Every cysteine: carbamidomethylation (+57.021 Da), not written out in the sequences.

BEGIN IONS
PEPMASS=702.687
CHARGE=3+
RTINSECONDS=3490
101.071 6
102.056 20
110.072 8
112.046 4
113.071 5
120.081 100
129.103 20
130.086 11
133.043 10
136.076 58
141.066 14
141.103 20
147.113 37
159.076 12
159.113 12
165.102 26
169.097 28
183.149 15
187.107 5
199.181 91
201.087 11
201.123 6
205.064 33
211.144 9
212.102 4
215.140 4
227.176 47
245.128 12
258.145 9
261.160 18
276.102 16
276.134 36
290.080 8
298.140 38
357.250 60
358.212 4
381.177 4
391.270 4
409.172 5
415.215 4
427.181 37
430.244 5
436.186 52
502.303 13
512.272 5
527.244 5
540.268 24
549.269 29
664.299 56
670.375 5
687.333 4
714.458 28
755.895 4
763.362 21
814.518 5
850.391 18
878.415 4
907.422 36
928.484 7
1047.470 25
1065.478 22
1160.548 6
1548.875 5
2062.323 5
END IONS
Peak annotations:
y1 +K	147.113
y3 +CE	436.186
y4 +I	549.269
y5 +D	664.299
y6 +V	763.362
y7 +S	850.391
y8 +G	907.422
y10 +GT	1065.478
b2 +LI	227.176
b4 +FQ	502.303
b8	928.484
y1-H2O	129.103
y1-NH3	130.086
y2-H2O	258.145
y10-H2O	1047.470
y11-H2O	1160.548
a2	199.181
internal GT-H2O	141.066
internal PA-CO	141.103
internal GT	159.076
internal SV-CO	159.113
internal PA	169.097
internal SV	187.107
internal AE	201.087
internal IF	261.160
internal FQ	276.134
internal CE	290.080
internal PAE	298.140
internal PAEE	427.181
internal PAEEL	540.268
imm Q	101.071
imm E	102.056
imm F	120.081
imm C(cam)	133.043
Best candidate: LIFQPAEELGTGSVDICEK (prob. 99%)
Chemical formula: C92H148N22O32S | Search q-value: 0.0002 | Source protein: M20/M25/M40 family peptidase (TPE_0674, S5ZST7) | Location: 129-147

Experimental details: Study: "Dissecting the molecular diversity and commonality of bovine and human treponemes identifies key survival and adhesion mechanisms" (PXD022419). Sample conditions: organism: Treponema pedis; material: cell pellet. Enzymatic digestion was performed using trypsin. Acquired on Q Exactive.